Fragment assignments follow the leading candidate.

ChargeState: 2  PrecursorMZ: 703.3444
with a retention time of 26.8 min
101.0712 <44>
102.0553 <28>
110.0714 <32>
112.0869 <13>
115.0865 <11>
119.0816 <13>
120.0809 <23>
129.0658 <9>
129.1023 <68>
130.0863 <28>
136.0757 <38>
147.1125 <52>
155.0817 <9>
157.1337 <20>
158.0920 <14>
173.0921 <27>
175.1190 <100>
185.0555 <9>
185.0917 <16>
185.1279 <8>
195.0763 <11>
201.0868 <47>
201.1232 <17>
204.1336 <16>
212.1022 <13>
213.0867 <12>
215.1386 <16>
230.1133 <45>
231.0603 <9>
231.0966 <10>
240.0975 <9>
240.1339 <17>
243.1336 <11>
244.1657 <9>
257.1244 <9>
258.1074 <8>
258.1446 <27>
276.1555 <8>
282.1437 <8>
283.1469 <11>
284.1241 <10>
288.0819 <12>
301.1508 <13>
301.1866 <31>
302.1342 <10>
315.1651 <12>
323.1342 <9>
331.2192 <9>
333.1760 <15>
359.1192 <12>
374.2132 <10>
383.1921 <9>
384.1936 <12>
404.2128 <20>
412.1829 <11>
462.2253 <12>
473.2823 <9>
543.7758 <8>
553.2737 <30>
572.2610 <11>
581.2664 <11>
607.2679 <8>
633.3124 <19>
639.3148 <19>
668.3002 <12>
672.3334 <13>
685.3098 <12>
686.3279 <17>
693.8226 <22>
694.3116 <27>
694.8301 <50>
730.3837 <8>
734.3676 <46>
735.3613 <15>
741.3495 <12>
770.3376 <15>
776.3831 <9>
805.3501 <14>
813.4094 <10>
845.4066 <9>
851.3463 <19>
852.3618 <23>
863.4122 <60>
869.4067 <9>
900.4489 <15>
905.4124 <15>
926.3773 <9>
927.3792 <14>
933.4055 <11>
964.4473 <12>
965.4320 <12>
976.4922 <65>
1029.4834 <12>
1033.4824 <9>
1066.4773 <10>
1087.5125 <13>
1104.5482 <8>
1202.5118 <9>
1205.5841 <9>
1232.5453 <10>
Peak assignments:
m/z 147.11: y1
m/z 276.16: y2
m/z 333.18: y3
m/z 404.21: y4
m/z 633.31: y6
m/z 734.37: y7
m/z 863.41: y8
m/z 976.49: y9
m/z 1104.55: y10
m/z 201.09: b2
m/z 302.13: b3
m/z 129.10: y1-H2O
m/z 130.09: y1-NH3
m/z 258.14: y2-H2O
m/z 315.17: y3-H2O
m/z 845.41: y8-H2O
m/z 1087.51: y10-NH3
m/z 543.78: y10-H2O++
m/z 284.12: b3-H2O
m/z 412.18: b4-H2O
m/z 173.09: a2
m/z 694.83: precursor-NH3++
m/z 240.10: internal AGE-H2O
m/z 257.12: internal QAG
m/z 258.11: internal AGE
m/z 301.15: internal TQA
m/z 101.07: imm(Q)
m/z 102.06: imm(E)
Peptide call: AETQLETTQAGEK
How sure: firm
PTMs: none | Molecular formula: C57H96N16O25 | Precursor mass error: +0.7 ppm | Bond coverage: 10 of 12 | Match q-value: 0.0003 | Protein: Alpha-protein kinase 3 (ALPK3, Q96L96) | Residues: 667-679 | Organism: Homo sapiens | Precursor neutral mass: 1404.674 Da
Another precursor seems to contribute: SSFREEDNTYR, charge 2, m/z 702.31; its peaks: y1 175.12, y4 553.27, y5 668.30, b7 851.35, y7 926.38

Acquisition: The sample analysed here came from Homo sapiens. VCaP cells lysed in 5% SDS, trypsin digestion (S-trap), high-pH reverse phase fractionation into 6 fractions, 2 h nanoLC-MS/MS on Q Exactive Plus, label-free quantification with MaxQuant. The sample: strain: VCaP; material: prostate cancer cell line. For digestion, trypsin was used. MS/MS on Q Exactive Plus, fragmentation by HCD.